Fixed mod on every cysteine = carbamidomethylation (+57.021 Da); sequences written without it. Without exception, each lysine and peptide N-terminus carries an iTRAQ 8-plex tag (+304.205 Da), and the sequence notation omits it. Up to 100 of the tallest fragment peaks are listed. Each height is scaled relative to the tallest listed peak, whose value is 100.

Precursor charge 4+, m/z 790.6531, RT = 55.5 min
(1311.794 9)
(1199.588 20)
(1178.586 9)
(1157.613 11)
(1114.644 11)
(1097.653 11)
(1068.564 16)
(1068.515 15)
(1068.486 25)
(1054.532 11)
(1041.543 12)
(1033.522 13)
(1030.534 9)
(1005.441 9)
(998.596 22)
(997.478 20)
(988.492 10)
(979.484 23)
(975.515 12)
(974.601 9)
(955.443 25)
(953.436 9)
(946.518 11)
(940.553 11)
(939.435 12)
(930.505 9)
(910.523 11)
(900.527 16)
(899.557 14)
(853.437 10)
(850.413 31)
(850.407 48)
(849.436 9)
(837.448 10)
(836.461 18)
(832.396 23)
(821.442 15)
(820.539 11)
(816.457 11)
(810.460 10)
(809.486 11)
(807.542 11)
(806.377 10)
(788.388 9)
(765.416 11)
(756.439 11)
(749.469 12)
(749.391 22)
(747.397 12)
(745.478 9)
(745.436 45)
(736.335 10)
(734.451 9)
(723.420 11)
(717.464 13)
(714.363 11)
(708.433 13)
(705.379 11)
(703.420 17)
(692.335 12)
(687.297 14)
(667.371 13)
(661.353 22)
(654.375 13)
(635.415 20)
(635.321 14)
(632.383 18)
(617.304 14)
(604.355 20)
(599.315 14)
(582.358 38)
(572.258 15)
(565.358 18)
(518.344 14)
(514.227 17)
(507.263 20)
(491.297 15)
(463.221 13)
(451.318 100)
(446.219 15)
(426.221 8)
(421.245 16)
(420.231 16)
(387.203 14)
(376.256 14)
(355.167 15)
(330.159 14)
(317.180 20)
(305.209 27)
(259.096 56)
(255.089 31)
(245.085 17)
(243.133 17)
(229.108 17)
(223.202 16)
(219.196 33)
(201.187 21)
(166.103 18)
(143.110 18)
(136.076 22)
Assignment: DSQNTFAMLTTFNEVDMTNLMK
Probability correct: 0.90
Could also be: n/a
Modified residues: only the fixed ones | Chemical formula: C122[13C]14H219N33[15N]2O44S3 | Monoisotopic mass: 3158.5548 Da | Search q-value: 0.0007
Assignments: 451.318 = y1+, 582.358 = y2+, 809.486 = y4+, 910.523 = y5+, 1041.543 = y6+, 420.231 = b1+, 507.263 = b2+, 635.321 = b3+, 850.413 = b5+, 997.478 = b6+, 1068.515 = b7+, 1199.588 = b8+, 617.304 = b3-H2O+, 832.396 = b5-H2O+, 979.484 = b6-H2O+, 305.209 = intact tag

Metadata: Sample organism: Arachis hypogaea. Digestion of the proteins employed trypsin. Which instrument? TripleTOF 5600.